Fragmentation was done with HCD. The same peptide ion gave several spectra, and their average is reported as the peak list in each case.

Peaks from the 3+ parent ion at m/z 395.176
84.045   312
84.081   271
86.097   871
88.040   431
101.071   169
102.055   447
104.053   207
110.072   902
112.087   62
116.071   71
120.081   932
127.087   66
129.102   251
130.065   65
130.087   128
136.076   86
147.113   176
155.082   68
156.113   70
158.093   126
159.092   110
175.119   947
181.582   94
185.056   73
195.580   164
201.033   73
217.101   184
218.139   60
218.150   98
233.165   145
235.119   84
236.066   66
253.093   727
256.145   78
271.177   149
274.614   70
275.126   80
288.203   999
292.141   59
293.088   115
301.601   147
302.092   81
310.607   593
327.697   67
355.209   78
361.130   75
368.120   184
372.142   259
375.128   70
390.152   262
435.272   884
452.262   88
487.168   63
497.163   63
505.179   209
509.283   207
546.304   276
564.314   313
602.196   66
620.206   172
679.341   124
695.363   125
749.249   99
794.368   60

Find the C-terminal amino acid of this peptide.
It is arginine (R).

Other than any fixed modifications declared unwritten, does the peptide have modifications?
The answer is no.

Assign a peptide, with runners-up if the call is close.
  DHHDDEFIR (0.99)

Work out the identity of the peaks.
y1 +R	175.119
y2 +I	288.203
y3 +F	435.272
y3(2+)	218.139
y4 +E	564.314
y5 +D	679.341
y6 +D	794.368
b2 +DH	253.093
b3 +H	390.152
b3(2+)	195.580
b4 +D	505.179
b5 +D	620.206
b5(2+)	310.607
b6 +E	749.249
b6(2+)	375.128
y1-17	158.093
y2-17	271.177
y4-18	546.304
b3-18	372.142
b4-18	487.168
b5-18	602.196
b5-18(2+)	301.601
a1	88.040
int(HH)	275.126
int(HDD)	368.120
int(HDDE)	497.163
imm(E-18)	84.045
imm(L/I)	86.097
imm(E)	102.055
imm(H)	110.072
imm(R-17)	112.087
imm(F)	120.081